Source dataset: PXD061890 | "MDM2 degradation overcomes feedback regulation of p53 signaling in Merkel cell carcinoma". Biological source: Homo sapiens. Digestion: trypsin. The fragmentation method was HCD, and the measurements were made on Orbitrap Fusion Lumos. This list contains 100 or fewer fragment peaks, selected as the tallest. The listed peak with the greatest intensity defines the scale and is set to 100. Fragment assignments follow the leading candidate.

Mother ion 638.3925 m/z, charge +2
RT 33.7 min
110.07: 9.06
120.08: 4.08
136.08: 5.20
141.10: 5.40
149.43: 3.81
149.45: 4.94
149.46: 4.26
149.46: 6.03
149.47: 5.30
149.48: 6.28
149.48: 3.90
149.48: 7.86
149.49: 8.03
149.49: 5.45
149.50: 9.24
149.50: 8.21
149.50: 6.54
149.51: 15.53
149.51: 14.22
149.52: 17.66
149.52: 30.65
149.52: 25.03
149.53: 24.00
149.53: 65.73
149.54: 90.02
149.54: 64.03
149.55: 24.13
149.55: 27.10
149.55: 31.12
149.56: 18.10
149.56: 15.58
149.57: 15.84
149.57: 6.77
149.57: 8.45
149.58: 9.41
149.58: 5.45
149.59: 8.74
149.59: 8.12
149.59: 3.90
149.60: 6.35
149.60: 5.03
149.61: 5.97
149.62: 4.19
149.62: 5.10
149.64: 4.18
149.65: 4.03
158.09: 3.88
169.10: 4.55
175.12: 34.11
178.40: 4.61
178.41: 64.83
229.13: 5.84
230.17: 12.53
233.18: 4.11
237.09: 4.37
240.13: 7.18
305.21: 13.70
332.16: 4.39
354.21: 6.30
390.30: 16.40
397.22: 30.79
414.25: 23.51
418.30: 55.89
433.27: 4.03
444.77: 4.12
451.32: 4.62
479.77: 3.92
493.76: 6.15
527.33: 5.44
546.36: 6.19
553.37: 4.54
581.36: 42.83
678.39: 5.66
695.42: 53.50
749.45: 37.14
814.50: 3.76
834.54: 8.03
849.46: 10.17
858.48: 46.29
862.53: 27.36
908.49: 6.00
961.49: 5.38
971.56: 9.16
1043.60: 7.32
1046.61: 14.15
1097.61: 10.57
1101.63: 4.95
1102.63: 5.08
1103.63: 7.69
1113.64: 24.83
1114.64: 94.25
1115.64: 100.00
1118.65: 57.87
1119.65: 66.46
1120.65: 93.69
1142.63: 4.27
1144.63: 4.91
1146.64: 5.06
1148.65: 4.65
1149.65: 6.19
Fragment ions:
| m/z | ion |
|---|---|
| 175.12 | y1+ |
| 414.25 | y4+ |
| 527.33 | y5+ |
| 695.42 | y7+ |
| 858.48 | y8+ |
| 418.30 | b1+ |
| 581.36 | b2+ |
| 749.45 | b4+ |
| 862.53 | b5+ |
| 158.09 | y1-NH3+ |
| 229.13 | y2-NH3+ |
| 397.22 | y4-NH3+ |
| 678.39 | y7-NH3+ |
| 390.30 | a1+ |
| 553.37 | a2+ |
| 834.54 | a5+ |
| 240.13 | int PAA |
| 332.16 | int YPA |
| 136.08 | imm Y |
| 305.21 | tag ion |
Interpretation: (tmtpro)-LYPAIPAAR, almost certain
Explained intensity: 24%
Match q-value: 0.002
Source protein: DNA (cytosine-5)-methyltransferase 3B (DNMT3B, Q9UBC3)
Species: Homo sapiens
Observed mass: 1274.770 Da